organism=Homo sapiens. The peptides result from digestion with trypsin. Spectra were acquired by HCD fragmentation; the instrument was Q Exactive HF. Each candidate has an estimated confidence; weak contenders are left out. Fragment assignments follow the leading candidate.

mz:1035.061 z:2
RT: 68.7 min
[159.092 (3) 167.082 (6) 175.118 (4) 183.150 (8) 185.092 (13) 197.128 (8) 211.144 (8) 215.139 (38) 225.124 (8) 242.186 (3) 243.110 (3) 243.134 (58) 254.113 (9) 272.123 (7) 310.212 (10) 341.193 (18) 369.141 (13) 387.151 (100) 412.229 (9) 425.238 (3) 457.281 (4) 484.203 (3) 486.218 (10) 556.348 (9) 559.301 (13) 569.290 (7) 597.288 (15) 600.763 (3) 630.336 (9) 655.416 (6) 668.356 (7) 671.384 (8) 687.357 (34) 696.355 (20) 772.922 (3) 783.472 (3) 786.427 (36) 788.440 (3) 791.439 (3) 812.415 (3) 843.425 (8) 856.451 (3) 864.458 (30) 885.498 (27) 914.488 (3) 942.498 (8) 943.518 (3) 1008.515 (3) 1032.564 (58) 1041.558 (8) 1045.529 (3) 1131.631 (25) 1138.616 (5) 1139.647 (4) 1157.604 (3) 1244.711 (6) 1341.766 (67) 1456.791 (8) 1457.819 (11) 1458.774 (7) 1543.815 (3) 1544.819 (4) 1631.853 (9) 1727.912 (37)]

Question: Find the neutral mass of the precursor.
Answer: Result 2068.107 Da; calc: (m/z − 1.00728) × 2.

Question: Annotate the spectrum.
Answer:
* 341.193 = y3
* 412.229 = y4
* 559.301 = y5
* 630.336 = y6
* 687.357 = y7
* 786.427 = y8
* 885.498 = y9
* 1032.564 = y10
* 1131.631 = y11
* 1244.711 = y12
* 1341.766 = y13
* 671.384 = y13++
* 1456.791 = y14
* 1543.815 = y15
* 1727.912 = y17
* 864.458 = y17++
* 243.134 = b2
* 225.124 = b2-H2O
* 215.139 = a2
* 167.082 = int PS-H2O
* 183.150 = int PI-CO
* 185.092 = int PS
* 197.128 = int VP
* 211.144 = int PI
* 254.113 = int PSS-H2O
* 272.123 = int PSS
* 310.212 = int LVP
* 387.151 = int PSSD
* 425.238 = int DPIV
* 457.281 = int PIVF
* 484.203 = int PSSDP
* 556.348 = int PIVFV
* 597.288 = int PSSDPI
* 655.416 = int PIVFVV
* 1544.819 = y15 M+1

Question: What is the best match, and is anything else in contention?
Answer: ELVPSSDPIVFVVGAFAHGK (very strong)

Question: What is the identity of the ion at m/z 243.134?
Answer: m/z: 243.134 | Ion: b2 | Description: the first 2 residues (EL), charge 1+

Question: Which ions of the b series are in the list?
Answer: b2.

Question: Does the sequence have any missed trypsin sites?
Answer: Missed cleavages: none.